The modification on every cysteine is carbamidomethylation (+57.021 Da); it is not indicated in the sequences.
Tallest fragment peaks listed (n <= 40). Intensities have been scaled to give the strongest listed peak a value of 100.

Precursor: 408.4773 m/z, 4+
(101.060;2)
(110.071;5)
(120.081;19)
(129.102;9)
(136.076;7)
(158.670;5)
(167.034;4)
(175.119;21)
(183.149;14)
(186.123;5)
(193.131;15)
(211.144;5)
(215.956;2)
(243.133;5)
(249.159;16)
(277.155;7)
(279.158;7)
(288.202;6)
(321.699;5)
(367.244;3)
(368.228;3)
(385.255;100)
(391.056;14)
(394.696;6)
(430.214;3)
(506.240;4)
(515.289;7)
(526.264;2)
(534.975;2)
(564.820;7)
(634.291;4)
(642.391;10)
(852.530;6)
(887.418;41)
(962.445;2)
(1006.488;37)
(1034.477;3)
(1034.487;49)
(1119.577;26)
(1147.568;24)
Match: GKCYGLHAFIVPIR
Reliability: high, 99%
Modifications: only the fixed ones | Molecular formula: C76H119N21O17S | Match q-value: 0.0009 | Residues whose order the peaks leave open: G1-K2, C3-A8
Identified fragments: 110.071 [imm. H] | 120.081 [imm. F] | 136.076 [imm. Y] | 175.119 [y1] | 183.149 [internal-PI-CO] | 186.123 [b2] | 193.131 [y3 2+] | 211.144 [internal-PI] | 288.202 [y2] | 367.244 [y3-H2O] | 368.228 [y3-NH3] | 385.255 [y3] | 887.418 [b8] | 1006.488 [a9] | 1034.487 [b9] | 1119.577 [a10] | 1147.568 [b10]

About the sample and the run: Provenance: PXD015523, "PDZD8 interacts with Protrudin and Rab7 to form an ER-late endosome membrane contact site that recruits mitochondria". The sample derives from Homo sapiens. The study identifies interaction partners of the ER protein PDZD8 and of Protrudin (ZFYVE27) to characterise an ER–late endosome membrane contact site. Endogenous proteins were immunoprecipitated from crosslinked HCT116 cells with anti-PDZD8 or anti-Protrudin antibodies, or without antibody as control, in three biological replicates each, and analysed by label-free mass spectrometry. Sample details: strain: HCT116; material: cells; treatment: DSP crosslinking; extract: immunoprecipitation, on-bead tryptic digest. For digestion, trypsin was used. Which instrument? Q Exactive Plus. Charge deconvolution was applied to those fragments whose charge was readable.